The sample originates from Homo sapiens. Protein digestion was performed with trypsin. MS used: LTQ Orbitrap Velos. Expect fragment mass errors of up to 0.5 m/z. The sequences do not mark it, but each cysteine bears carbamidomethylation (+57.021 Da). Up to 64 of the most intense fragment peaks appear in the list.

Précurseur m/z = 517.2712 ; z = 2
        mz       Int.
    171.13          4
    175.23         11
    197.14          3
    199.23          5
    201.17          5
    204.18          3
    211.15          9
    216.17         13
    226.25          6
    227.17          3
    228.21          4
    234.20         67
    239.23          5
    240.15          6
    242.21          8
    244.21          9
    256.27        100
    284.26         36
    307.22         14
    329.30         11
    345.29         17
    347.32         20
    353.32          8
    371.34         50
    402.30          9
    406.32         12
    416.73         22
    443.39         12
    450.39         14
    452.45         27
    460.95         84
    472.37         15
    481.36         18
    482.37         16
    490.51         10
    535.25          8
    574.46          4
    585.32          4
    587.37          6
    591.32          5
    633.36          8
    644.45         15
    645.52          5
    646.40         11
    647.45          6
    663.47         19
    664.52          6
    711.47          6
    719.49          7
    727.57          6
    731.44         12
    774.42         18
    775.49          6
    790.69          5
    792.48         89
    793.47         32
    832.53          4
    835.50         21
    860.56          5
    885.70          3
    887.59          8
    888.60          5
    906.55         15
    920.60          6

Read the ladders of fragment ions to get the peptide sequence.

Since the precursor at m/z 517.2712 has charge 2+, its neutral mass is 1032.528 Da.

y ions read from the C-terminal end; the starting point is water plus a proton (19.018):
y2 307.22: +288.20 = a gap that may be C(+57.02) + K/Q (this step gives no order)
y3 406.32: +99.10 = V
y5 663.47: +257.15 = a gap that may be A + W, or C(+57.02) + P, or E + K/Q, or R + T (this step gives no order)
y6 792.48: +129.01 = E
y7 920.60: +128.12 = K/Q
Intact peptide (MH+) less the final y ion: 112.94 = L/I

b series | from N-terminus | start H+ (1.007):
b2 242.21: +241.20 = a gap that may be K/Q + L/I (this step gives no order)
b3 371.34: +129.13 = E
b 727.57: +356.23 = unidentified residues
b 887.59: +160.02 = C(+57.02)
Last b ion to whole peptide (MH+, less water): 127.93 = K/Q

Result: L(K/Q)E{257.15}VC(K/Q), incomplete where a mass is shown. L = Leu or Ile.

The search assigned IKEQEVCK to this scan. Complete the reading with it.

Gap 257.15 -> QE (257.101)
The peptide's calculated mass is 1032.527 Da.

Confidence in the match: 0.99
Fragment assignments: 242.21 b2, 307.22 y2, 353.32 b3-H2O, 371.34 b3, 406.32 y3, 460.95 y7^2+, 481.36 b4-H2O, 646.40 y5-NH3, 647.45 y5-NH3 isotope, 663.47 y5, 664.52 y5 isotope, 727.57 b6, 774.42 y6-H2O, 792.48 y6, 793.47 y6 isotope, 887.59 b7, 888.60 b7 isotope, 920.60 y7